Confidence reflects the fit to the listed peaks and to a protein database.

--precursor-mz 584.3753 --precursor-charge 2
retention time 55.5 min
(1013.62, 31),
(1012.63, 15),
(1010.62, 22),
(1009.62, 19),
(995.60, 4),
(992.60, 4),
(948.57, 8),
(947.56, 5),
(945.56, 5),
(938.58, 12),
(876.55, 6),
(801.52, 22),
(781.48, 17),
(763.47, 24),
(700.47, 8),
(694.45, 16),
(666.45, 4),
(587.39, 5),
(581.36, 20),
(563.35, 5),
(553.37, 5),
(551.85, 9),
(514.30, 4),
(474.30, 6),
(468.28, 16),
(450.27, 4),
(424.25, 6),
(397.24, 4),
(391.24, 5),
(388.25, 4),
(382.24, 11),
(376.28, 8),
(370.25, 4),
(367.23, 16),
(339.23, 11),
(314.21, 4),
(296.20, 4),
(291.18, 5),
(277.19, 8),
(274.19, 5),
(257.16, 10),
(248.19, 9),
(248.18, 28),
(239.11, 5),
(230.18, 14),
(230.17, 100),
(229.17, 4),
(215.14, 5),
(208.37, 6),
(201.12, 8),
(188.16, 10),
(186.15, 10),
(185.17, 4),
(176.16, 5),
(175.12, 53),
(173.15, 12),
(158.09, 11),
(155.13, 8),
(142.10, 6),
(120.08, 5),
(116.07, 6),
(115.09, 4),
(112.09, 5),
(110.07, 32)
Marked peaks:
  230.17 whole tag
  175.12 y1
  110.07 imm(H)
  763.47 b5-H2O
  801.52 y7
  581.36 b3
  781.48 b5
  468.28 b2
  367.23 b1
  694.45 b4
  382.24 b5-H2O²⁺
  339.23 a1
  158.09 y1-NH3
  257.16 y2-NH3
  700.47 y6
  201.12 int(LS)
  474.30 y4
  876.55 b6-H2O
  391.24 b5²⁺
  587.39 y5
  553.37 a3
  274.19 y2
  112.09 imm(R-NH3)
  563.35 b3-H2O
  215.14 int(TL)
  370.25 y3-NH3
  314.21 int(LLS)
  450.27 b2-H2O
  666.45 a4
  296.20 int(LLS-H2O)
Peptide call: (+229.16)-HTLLSLVR - 0.99
Formula: C50[13C]4H95N14[15N]O13
Error: +1.9 ppm
Bonds covered: 7 of 7
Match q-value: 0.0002
Neutral mass: 1166.736 Da
Residues whose order the peaks leave open: none

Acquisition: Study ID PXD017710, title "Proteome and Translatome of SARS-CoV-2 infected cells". Sampled organism(s): Homo sapiens. Digestion was done with trypsin. Fragmentation was carried out by HCD, with Q Exactive HF as the instrument.